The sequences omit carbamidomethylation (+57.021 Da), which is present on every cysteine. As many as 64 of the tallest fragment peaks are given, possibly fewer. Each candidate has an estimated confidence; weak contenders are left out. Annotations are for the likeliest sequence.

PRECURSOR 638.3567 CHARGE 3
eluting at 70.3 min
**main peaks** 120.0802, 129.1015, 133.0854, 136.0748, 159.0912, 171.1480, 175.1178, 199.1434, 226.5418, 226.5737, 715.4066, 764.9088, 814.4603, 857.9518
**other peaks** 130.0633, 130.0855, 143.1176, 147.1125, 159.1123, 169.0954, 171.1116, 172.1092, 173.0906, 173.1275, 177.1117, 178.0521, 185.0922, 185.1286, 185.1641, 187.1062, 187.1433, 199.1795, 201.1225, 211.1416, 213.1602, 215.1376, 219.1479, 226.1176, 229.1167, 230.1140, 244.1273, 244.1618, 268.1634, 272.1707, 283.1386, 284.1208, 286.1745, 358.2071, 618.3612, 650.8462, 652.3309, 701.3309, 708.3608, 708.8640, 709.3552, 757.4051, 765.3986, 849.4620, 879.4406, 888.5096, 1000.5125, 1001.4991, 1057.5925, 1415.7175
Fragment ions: {"imm W": 159.09, "a2": 171.15, "y1": 175.12, "b2": 199.14, "internal PGA": 226.12, "internal GAT": 230.11, "b3-H2O": 268.16, "b3": 286.17, "y7^2": 358.21, "y6": 618.36, "y12^2": 650.85, "y13^2": 708.36, "y13^2 13C": 708.86, "y7": 715.41, "y14^2": 764.91, "y8": 814.46, "y16^2": 857.95, "y10": 1057.59, "y13": 1415.72}
Suggested sequence: VVSVLN[Deamidated]GWDKVPGATITR
Match confidence: 99%
Next best: none
Mods: deamidation on N6
Molecular formula: C86H141N23O26
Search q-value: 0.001
Residues the ladder does not order: G7-W8, D9-K10, G13-T17

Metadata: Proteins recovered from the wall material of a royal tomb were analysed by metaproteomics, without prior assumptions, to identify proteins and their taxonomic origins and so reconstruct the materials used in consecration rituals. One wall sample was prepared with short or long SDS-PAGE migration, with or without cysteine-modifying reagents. Proteins run on SDS-PAGE (short or long migration), excised from a single band, with or without cysteine reduction/alkylation, trypsin digestion; Orbitrap Exploris 480 data-dependent acquisition. Sample details: material: tomb wall material. Digestion was done with trypsin. Instrument for these spectra: Orbitrap Exploris 480.